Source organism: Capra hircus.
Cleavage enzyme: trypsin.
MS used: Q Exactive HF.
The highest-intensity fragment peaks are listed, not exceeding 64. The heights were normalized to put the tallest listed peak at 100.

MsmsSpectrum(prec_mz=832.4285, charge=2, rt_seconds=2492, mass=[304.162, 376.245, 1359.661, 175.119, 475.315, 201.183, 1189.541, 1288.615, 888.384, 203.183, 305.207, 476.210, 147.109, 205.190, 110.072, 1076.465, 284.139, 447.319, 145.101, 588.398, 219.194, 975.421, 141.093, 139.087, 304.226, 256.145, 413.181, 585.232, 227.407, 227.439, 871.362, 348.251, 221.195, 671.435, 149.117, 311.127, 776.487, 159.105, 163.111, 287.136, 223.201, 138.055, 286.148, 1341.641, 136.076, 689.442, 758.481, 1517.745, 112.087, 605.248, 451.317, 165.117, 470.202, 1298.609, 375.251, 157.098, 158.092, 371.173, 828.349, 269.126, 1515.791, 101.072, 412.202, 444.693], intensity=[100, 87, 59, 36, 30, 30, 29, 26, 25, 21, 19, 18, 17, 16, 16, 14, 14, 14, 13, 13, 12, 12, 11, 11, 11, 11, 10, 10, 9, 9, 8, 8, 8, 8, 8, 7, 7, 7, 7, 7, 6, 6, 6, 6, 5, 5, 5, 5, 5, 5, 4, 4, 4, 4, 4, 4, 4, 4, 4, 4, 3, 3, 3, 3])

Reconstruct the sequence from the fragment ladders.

With m/z 832.4285 and charge 2+, the precursor has a neutral mass of 1662.842 Da.

Series: y; read from: C-terminus; start: water plus a proton (19.018):
y1 175.119: +156.101 = R
y2 304.162: +129.043 = E
y4 476.210: +172.048 = a gap that fits D + G (order open)
y5 605.248: +129.038 = E
y7 888.384: +283.136 = a gap that fits P + W (order open)
y8 975.421: +87.037 = S
y9 1076.465: +101.044 = T
y10 1189.541: +113.076 = L/I
y11 1288.615: +99.074 = V
What remains between the final y ion and the whole peptide (MH+)? 375.23 = A with the terminal +304.21

b-ion ladder, read starting at the N-terminus, from a single proton (1.007):
b1 376.245: +375.238 = A with the terminal +304.21
b2 475.315: +99.070 = V
b3 588.398: +113.083 = L/I
b4 689.442: +101.044 = T
b5 776.487: +87.045 = S

Putting the steps together: (itraq8)-AVLTS(283.136 Da)E(172.048 Da)ER. This is not a full sequence. Any L could be I.

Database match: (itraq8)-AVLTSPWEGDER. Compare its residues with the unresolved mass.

- PW: calculated 283.132, observed 283.136
- GD: calculated 172.048, observed 172.048
Peptide mass: 1662.852 Da (calculated).

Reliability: confident
Marked peaks:
m/z 112.087: immonium R-NH3
m/z 158.092: y1-NH3
m/z 175.119: y1
m/z 256.145: int PW-CO
m/z 284.139: int PW
m/z 286.148: y2-H2O
m/z 287.136: y2-NH3
m/z 304.162: y2
m/z 348.251: a1
m/z 371.173: int SPW
m/z 376.245: b1
m/z 413.181: int PWE
m/z 444.693: y7++
m/z 447.319: a2
m/z 470.202: int PWEG
m/z 475.315: b2
m/z 476.210: y4
m/z 585.232: int PWEGD
m/z 588.398: b3
m/z 605.248: y5
m/z 671.435: b4-H2O
m/z 689.442: b4
m/z 758.481: b5-H2O
m/z 776.487: b5
m/z 871.362: y7-NH3
m/z 888.384: y7
m/z 975.421: y8
m/z 1076.465: y9
m/z 1189.541: y10
m/z 1288.615: y11